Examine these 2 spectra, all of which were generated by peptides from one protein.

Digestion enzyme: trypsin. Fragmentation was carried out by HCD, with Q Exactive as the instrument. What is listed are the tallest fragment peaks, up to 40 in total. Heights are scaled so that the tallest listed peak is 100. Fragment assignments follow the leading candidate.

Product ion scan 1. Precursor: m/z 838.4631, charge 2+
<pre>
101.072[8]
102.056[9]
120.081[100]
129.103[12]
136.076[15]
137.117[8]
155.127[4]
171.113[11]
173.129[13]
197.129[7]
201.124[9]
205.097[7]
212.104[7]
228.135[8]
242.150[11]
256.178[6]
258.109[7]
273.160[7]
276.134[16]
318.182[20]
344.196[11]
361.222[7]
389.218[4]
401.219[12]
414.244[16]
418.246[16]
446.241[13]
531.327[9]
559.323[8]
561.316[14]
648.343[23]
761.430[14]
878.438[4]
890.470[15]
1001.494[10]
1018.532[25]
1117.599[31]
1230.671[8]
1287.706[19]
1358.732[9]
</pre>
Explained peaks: 155.13 y1 +K[+8.0142], 256.18 y2 +T, 414.24 y4 +GT, 561.32 y5 +F, 648.34 y6 +S, 761.43 y7 +I, 890.47 y8 +E, 1018.53 y9 +Q, 1117.60 y10 +V, 1230.67 y11 +L, 1287.71 y12 +G, 1358.73 y13 +A, 171.11 b2 +LG, 318.18 b3 +F, 389.22 b4 +A, 446.24 b5 +G, 559.32 b6 +L, 137.12 y1-H2O, 1001.49 y9-NH3, 361.22 a4, 418.25 a5, 531.33 a6, 173.13 IS-CO internal, 201.12 IS internal, 205.10 GF internal, 228.14 VQ internal, 242.15 AGL internal, 258.11 QE internal, 276.13 GFA internal, 101.07 Imm-Q, 102.06 Imm-E, 120.08 Imm-F
Proposed sequence: LGFAGLVQEISFGTTK[+8.0142]
ID confidence: near certain
Not ruled out: n/a

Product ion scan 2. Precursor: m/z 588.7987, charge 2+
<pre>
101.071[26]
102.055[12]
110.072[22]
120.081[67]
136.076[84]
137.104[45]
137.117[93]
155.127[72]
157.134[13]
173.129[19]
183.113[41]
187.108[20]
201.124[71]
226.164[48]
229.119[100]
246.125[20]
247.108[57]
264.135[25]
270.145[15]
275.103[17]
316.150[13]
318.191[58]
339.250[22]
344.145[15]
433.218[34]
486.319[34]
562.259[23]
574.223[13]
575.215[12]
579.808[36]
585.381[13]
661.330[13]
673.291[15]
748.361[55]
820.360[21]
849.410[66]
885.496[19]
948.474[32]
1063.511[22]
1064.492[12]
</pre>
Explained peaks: 155.13 y1 +K[+8.0142], 318.19 y2 +Y, 433.22 y3 +D, 562.26 y4 +E, 661.33 y5 +V, 748.36 y6 +S, 849.41 y7 +T, 948.47 y8 +V, 1063.51 y9 +D, 229.12 b2 +LD, 137.12 y1-H2O, 201.12 a2, 187.11 SV internal, 316.15 DVT internal, 344.15 VED internal, 102.06 Imm-E, 136.08 Imm-Y
Proposed sequence: LDVTSVEDYK[+8.0142]
ID confidence: near certain
Not ruled out: n/a

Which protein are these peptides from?
T-complex protein 1 subunit epsilon (CCT5, P48643, Homo sapiens).

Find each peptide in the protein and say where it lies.
LDVTSVEDYK (266-275), LGFAGLVQEISFGTTK (353-368).

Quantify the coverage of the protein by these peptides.
The protein has 541 residues and they cover 26 of them (5%).